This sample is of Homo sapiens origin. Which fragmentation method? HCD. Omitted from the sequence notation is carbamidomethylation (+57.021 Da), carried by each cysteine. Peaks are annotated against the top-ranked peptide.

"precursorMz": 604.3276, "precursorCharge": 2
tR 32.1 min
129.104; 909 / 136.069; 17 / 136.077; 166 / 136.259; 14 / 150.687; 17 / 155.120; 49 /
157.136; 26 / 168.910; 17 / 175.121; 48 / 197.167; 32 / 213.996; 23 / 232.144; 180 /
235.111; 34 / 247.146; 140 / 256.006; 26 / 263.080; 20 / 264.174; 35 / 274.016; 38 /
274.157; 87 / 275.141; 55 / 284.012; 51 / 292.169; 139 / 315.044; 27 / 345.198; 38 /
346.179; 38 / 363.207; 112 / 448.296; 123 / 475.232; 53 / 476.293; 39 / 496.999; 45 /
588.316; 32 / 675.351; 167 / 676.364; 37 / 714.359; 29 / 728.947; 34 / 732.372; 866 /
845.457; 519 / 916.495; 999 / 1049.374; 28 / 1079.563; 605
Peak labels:
916.495  y9
732.372  y7
1079.563  y10
845.457  y8
232.144  y2
675.351  y6
136.077  immonium Y
292.169  b2
448.296  a4
363.207  b3
274.157  b2-H2O
275.141  b2-NH3
475.232  y4
175.121  y1
476.293  b4
345.198  b3-H2O
346.179  b3-NH3
264.174  a2
235.111  int(YA)
588.316  y5
714.359  y7-H2O
Best hit: KYAIGSLNEGR
Chance of being right: 99%
Modified residues: none
Formula: C52H86N16O17
Precursor mass error: +4.1 ppm
Matched intensity: 74%
Bonds covered: 9 of 10
Protein: Short/branched chain specific acyl-CoA dehydrogenase, mitochondrial (ACADSB, P45954)
Position in protein: 284-294
Organism: Homo sapiens
Order not shown by the fragments: N8-E9